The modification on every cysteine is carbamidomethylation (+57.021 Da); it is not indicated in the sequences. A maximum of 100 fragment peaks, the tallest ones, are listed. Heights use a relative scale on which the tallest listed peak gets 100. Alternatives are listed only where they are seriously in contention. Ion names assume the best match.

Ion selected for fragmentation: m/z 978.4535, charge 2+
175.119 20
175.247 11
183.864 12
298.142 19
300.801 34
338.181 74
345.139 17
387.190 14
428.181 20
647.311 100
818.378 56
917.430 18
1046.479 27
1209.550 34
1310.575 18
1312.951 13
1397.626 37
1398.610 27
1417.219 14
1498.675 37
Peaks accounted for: 175.119 y1 | 298.142 b3-H2O | 338.181 y2 | 345.139 internal DSAA | 387.190 b4 | 647.311 y5 | 818.378 y7 | 917.430 y8 | 1046.479 y9 | 1209.550 y10 | 1397.626 y12 | 1498.675 y13
Candidate peptides:
1. IDSAATSTYEVGNPPDYR [99%]
Mods: none | Molecular formula: C84H126N22O32 | Calculated monoisotopic mass: 1954.8908 Da | Mass error: +0.8 ppm | Cleavages seen: 10 of 17 | Observed mass: 1954.892 Da | Order taken from the database: I1-A4, S7-T8, G12-N13, P14-D16

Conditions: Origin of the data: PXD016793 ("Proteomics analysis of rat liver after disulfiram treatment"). The sample under study is from Rattus norvegicus. Recorded for this sample: strain: Sprague-Dawley; material: liver; treatment: disulfiram; dose: 100 mg/kg body weight; medium: standard diet; time: 12 weeks. Proteolysis: trypsin. Instrument: Q Exactive, HCD.